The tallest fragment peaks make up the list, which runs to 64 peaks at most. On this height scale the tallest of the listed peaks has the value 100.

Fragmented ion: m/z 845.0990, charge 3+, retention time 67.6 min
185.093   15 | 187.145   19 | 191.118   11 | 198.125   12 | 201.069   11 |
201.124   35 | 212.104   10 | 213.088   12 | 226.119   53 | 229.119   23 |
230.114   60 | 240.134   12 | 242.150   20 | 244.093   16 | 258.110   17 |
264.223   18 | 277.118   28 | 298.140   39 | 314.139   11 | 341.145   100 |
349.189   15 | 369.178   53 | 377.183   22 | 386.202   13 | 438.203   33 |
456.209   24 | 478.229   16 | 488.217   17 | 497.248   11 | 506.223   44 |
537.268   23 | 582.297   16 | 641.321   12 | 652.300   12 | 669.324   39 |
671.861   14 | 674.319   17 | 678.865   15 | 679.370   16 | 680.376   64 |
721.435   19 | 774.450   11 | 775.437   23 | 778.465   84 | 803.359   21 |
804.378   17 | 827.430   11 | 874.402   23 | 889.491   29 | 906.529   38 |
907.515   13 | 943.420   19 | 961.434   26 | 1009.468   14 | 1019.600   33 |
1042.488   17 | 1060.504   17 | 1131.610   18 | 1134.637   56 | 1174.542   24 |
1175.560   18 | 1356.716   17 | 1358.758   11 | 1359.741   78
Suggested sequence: TGAFEPAEASVNPQDLQGSLQELK(+4)
Est. probability: 0.99
Modified residues: a SILAC label on K24 | Calculated monoisotopic mass: 2532.2646 Da | Precursor mass error: +4.2 ppm | Matched intensity: 74% | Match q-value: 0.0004 | Source protein: Notchless protein homolog 1 (NLE1, Q9NVX2) | Protein positions: 303-326 | Species: Homo sapiens | Neutral mass: 2532.275 Da | Order not shown by the fragments: T1-A3, P6-A7, P13-Q14, S19-E22, L23-K24
Peak identities:
- int. PQ-CO, 198.125
- int. SL, 201.124
- b3-H2O, 212.104
- int. PQ, 226.119
- int. DL, 229.119
- b3, 230.114
- int. LQ, 242.150
- int. QD, 244.093
- int. QE, 258.110
- y2, 264.223
- int. FE, 277.118
- int. EPA, 298.140
- int. PQD, 341.145
- a4, 349.189
- int. PAEA, 369.178
- b4, 377.183
- int. LQGS, 386.202
- int. PAEAS, 456.209
- a5, 478.229
- b5-H2O, 488.217
- b5, 506.223
- y12-NH3++, 671.861
- b7, 674.319
- y12++, 680.376
- y6, 721.435
- y7, 778.465
- b8, 803.359
- b9, 874.402
- y8-NH3, 889.491
- y8, 906.529
- b10-H2O, 943.420
- b10, 961.434
- y9, 1019.600
- b11-H2O, 1042.488
- b11, 1060.504
- y10, 1134.637
- b12, 1174.542
- y12, 1359.741

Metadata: The sample was prepared from Homo sapiens. Recorded for this sample: strain: HAP1; material: cells; dose: 5 µM; time: 4 hours; extract: diGly (ubiquitin remnant) peptide enrichment. Peptides were produced with trypsin as the protease. Instrument: Q Exactive Plus, HCD.